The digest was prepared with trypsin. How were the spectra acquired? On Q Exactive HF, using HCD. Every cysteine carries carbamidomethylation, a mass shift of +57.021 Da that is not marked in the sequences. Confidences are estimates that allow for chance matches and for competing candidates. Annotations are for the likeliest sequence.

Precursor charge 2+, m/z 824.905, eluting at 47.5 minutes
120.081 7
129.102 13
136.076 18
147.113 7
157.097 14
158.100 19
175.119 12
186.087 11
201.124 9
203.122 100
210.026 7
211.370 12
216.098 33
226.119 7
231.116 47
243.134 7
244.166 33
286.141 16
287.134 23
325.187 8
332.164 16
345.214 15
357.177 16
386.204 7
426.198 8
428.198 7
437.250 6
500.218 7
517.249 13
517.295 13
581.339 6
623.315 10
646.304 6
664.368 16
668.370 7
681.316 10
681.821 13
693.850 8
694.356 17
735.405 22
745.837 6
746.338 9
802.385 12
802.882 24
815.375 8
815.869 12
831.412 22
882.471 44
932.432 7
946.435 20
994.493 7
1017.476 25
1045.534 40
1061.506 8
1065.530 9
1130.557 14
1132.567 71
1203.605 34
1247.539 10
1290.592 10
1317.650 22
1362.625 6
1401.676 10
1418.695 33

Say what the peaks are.
y1 +K = 147.11, y2 +P = 244.17, y3 +T = 345.21, y5 +TA = 517.30, y6 +F = 664.37, y7 +A = 735.41, y8 +F = 882.47, y9 +Y = 1045.53, y10 +S = 1132.57, y11 +A = 1203.61, y12 +N = 1317.65, y13 +T = 1418.70, b2 +MV = 231.12, b3 +T = 332.16, b5 +NA = 517.25, y1-H2O = 129.10, y13-NH3 = 1401.68, b4-H2O = 428.20, b5-NH3 = 500.22, a2 = 203.12, int(NA) = 186.09, int(VT) = 201.12, int(TN) = 216.10, int(TNA) = 287.13, int(VTNA) = 386.20, F immonium = 120.08, Y immonium = 136.08

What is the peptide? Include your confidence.
MVTNASYFAFTATPK (99%)

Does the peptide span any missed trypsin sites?
No.

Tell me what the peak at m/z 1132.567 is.
m/z 1132.567 is due to y10, that is, the last 10 residues (SYFAFTATPK), charge 1+.

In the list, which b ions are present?
b2, b3 and b5.